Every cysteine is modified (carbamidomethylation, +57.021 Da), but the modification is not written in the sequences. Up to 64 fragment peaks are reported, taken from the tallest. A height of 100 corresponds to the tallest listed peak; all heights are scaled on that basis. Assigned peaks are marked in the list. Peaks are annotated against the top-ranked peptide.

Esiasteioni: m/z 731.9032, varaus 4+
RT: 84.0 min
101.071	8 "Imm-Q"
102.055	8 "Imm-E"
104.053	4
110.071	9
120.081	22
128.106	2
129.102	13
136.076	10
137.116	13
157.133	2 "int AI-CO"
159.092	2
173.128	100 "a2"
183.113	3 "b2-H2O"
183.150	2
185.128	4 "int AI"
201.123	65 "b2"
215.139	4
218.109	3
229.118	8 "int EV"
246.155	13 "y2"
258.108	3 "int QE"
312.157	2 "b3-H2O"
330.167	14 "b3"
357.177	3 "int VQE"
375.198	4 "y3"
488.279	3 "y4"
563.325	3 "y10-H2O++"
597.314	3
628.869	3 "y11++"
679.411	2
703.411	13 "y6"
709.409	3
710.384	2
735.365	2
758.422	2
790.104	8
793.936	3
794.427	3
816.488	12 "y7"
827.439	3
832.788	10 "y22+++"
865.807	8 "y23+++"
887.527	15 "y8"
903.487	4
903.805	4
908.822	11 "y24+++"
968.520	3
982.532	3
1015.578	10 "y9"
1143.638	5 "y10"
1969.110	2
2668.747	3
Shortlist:
#1 SLEVENQSLRGVVQELQQAISKLEAR (confidence 90%)
Formula: C124H214N38O43
Precursor mass error: +3.8 ppm
Bond coverage: 12 of 25
From protein: Elongation factor 1-delta (EEF1D, P29692)
Residues: 86-111
Precursor neutral mass: 2923.584 Da
Order not fixed by the main ion series: S1-L2, E5-E15, S21-K22, A25-R26

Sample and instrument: The biological material was derived from Homo sapiens. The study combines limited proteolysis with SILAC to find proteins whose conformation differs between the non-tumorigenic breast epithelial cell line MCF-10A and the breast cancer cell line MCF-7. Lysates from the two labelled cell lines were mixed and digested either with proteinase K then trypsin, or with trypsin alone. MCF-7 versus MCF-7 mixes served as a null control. The sample: strain: MCF-7; material: cell lysate; method: SILAC, Q Exactive; silac pair: MCF-7 vs MCF-7 control. Precursor fragmentation: HCD.